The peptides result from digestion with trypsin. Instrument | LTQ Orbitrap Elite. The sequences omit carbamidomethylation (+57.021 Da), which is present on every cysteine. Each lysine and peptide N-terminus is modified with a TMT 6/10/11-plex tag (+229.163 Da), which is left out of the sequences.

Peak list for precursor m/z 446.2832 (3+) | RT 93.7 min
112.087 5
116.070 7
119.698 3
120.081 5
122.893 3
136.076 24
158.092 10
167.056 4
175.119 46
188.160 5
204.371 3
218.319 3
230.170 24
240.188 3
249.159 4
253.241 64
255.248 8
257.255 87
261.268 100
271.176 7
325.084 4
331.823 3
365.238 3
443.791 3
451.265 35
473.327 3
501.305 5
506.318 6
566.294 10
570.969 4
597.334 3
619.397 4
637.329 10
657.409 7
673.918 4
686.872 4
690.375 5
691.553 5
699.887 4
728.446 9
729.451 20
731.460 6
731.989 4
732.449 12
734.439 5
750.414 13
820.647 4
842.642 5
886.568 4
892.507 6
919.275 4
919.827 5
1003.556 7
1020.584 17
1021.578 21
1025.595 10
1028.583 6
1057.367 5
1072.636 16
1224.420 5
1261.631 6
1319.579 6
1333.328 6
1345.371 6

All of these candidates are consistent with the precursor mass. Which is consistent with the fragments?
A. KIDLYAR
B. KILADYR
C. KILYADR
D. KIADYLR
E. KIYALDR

Select D (KIADYLR).

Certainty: 0.98
Labelled peaks: 112.087 -> Imm-R-NH3; 136.076 -> Imm-Y; 158.092 -> y1-NH3; 175.119 -> y1; 230.170 -> intact tag; 271.176 -> y2-NH3; 443.791 -> b4^2; 451.265 -> y3; 566.294 -> y4; 637.329 -> y5; 750.414 -> y6; 886.568 -> b4